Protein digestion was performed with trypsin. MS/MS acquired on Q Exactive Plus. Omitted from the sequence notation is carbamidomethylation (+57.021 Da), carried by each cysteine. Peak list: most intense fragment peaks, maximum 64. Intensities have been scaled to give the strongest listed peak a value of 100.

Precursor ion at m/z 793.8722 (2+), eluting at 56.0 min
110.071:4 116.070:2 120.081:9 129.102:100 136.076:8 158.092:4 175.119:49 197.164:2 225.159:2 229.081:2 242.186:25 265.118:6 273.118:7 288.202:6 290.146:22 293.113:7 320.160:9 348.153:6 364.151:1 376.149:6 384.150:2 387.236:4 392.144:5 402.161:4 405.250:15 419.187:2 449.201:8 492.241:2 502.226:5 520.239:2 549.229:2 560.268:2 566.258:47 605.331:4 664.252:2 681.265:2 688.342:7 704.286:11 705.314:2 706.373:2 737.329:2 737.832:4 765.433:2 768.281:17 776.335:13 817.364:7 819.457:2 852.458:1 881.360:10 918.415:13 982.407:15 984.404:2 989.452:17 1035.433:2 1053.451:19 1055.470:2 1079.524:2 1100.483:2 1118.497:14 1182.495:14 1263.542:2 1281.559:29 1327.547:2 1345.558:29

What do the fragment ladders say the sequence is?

The 2+ precursor ion, m/z 793.8722, has neutral mass 1585.730 Da.

Reading from the C-terminal end, the y series starts at water plus a proton (19.018):
y1 175.119: +156.101 = R
y2 290.146: +115.027 = D
y3 419.187: +129.041 = E
y? 768.281: +349.094 = a stretch that the mass alone does not identify
y? 881.360: +113.079 = L/I
y? 982.407: +101.047 = T
y? 1053.451: +71.044 = A
y? 1182.495: +129.044 = E
y? 1345.558: +163.063 = Y
Delta mass, final y ion to intact peptide (MH+): 241.18 = maybe K + L/I; order not shown

From a start of one proton (1.007), the b ions read from the N-terminal end:
b2 242.186: +241.179 = maybe K + L/I; order not shown
b3 405.250: +163.064 = Y
b5 605.331: +200.081 = maybe A + E; order not shown
b6 706.373: +101.042 = T
b7 819.457: +113.084 = L/I

So far the sequence reads {241.179}YEATL{349.094}EDR, with masses in place of the unread parts. Each L may be isoleucine.

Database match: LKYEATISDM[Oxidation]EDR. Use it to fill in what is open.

- LK: calculated 241.179, observed 241.179
- SDM[Oxidation]: calculated 349.094, observed 349.094
Peptide mass: 1585.729 Da (calculated).

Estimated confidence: firm
Interpreted peaks:
136.076 immonium Y
158.092 y1-NH3
175.119 y1
225.159 b2-NH3
242.186 b2
265.118 internal YE-CO
273.118 y2-NH3
290.146 y2
293.113 internal YE
364.151 internal YEA
387.236 b3-H2O
402.161 y3-NH3
405.250 b3
419.187 y3
492.241 internal KYEA
502.226 y4-CH4SO
605.331 b5
704.286 y6-CH4SO
706.373 b6
737.329 y12++
737.832 y12++ iso1
768.281 y6
817.364 y7-CH4SO
819.457 b7
881.360 y7
918.415 y8-CH4SO
982.407 y8
989.452 y9-CH4SO
1035.433 y9-H2O
1053.451 y9
1118.497 y10-CH4SO
1182.495 y10
1281.559 y11-CH4SO
1327.547 y11-H2O
1345.558 y11